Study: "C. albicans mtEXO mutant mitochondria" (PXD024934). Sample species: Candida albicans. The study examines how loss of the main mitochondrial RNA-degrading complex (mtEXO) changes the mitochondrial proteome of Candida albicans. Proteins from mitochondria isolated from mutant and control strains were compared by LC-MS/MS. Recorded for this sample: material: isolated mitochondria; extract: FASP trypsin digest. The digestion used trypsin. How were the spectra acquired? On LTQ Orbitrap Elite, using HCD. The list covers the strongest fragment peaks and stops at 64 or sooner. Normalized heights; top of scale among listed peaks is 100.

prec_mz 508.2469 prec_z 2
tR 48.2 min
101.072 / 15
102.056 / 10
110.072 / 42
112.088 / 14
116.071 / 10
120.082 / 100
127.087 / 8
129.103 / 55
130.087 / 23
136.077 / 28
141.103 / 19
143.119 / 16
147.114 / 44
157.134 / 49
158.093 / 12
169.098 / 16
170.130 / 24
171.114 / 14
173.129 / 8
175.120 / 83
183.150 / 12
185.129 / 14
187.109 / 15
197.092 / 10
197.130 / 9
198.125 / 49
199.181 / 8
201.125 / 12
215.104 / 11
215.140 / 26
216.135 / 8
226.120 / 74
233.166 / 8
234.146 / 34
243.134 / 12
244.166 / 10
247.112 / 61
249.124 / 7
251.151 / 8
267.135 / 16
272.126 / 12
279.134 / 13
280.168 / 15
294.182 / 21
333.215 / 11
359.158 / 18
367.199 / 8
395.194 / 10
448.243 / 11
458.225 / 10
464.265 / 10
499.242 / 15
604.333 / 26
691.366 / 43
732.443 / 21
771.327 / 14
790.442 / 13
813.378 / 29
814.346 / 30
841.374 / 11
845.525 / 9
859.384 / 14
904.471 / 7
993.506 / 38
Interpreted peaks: none made
Best hit: no confident match